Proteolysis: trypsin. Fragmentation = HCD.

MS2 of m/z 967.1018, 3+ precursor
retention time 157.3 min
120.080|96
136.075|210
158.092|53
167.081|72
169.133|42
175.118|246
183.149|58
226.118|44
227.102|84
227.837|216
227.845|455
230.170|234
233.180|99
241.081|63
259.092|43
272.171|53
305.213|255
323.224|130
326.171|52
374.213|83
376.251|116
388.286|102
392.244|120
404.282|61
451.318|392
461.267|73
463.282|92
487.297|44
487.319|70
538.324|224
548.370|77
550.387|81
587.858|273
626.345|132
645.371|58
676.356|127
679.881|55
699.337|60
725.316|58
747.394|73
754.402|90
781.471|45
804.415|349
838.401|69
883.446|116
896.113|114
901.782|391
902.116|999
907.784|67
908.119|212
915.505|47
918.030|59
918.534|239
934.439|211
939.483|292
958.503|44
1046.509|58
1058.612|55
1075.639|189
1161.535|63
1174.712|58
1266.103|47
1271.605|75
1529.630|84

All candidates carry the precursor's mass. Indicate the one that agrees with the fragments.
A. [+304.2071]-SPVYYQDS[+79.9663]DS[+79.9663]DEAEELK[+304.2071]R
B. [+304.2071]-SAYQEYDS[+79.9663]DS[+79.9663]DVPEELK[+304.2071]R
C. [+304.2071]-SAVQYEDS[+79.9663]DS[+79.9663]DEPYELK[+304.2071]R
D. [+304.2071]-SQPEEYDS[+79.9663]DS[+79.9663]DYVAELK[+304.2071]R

Answer: B
How many b and y ions does each candidate match? 2 for A, 13 for B, 3 for C and 2 for D.

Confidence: 0.99
Fragment matches: 587.858: y7^2 | 305.213: tag ion | 175.118: y1 | 538.324: y6^2 | 934.439: precursor-H3PO4^3 | 136.075: immonium Y | 1075.639: y6 | 626.345: b3 | 392.244: b1 | 883.446: b5 | 463.282: b2 | 754.402: b4 | 1161.535: b7 | 1046.509: b6 | 1174.712: y7 | 645.371: y8^2 | 1058.612: y6-NH3 | 679.881: y9-H3PO4^2 | 158.092: y1-NH3 | 326.171: int. VPE